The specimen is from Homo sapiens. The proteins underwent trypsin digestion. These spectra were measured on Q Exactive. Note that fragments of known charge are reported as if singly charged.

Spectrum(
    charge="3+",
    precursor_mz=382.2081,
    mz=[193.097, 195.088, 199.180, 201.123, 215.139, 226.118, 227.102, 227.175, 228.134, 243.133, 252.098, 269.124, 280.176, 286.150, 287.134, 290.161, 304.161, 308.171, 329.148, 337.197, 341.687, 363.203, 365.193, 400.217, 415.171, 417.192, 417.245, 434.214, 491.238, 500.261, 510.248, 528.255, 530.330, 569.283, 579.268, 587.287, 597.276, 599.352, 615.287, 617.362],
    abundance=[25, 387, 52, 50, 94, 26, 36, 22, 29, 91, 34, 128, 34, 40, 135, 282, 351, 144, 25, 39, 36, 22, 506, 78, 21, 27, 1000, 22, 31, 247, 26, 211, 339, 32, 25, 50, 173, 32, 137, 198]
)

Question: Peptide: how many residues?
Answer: It contains 10 residues.

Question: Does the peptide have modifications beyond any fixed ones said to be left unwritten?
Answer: No modifications to list.

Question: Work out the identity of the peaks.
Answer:
ion	m/z
b2	195.088
int(LL-CO)	199.180
int(SL)	201.123
int(LE-CO)	215.139
int(LL)	227.175
int(GLG)	228.134
int(LE)	243.133
a3	280.176
y2-H2O	286.150
y2-NH3	287.134
b3-H2O	290.161
y2	304.161
b3	308.171
a4	337.197
b4	365.193
y3-NH3	400.217
y3	417.245
a5	500.261
b5-H2O	510.248
b5	528.255
y4	530.330
b6-H2O	597.276
y5-H2O	599.352
b6	615.287
y5	617.362

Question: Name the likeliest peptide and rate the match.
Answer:
1. HGLGYSLLER: 99%

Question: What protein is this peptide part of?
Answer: Helicase MOV-10 (MOV10, Q9HCE1), residues 696 to 705.